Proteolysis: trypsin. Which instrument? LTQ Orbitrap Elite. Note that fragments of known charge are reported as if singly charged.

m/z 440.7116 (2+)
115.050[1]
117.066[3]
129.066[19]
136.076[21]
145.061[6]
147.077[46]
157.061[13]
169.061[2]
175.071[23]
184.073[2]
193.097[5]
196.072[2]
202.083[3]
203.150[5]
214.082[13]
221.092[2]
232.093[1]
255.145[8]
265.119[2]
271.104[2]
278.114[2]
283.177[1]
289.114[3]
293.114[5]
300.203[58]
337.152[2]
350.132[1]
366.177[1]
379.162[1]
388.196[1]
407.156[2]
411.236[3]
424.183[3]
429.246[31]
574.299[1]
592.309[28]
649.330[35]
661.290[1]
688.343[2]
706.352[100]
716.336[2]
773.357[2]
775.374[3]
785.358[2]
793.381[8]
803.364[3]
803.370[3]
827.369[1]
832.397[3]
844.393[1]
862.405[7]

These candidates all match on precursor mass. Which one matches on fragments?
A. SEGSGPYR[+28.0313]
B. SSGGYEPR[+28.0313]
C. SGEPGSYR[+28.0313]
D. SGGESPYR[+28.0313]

B fits best. Matched b and y ions per candidate: 2 for A, 10 for B, 3 for C and 4 for D.

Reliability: 90%
Interpreted peaks: 115.050 internal GG | 117.066 internal SG-CO | 136.076 imm(Y) | 145.061 internal SG | 147.077 a2 | 157.061 b2-H2O | 175.071 b2 | 184.073 internal SGG-H2O | 193.097 internal GY-CO | 202.083 internal SGG | 203.150 y1 | 214.082 b3-H2O | 221.092 internal GY | 232.093 b3 | 265.119 internal YE-CO | 271.104 b4-H2O | 278.114 internal GGY | 283.177 y2-NH3 | 289.114 b4 | 293.114 internal YE | 300.203 y2 | 350.132 internal GYE | 407.156 internal GGYE | 411.236 y3-H2O | 429.246 y3 | 574.299 y4-H2O | 592.309 y4 | 649.330 y5 | 688.343 y6-H2O | 706.352 y6 | 775.374 y7-H2O | 793.381 y7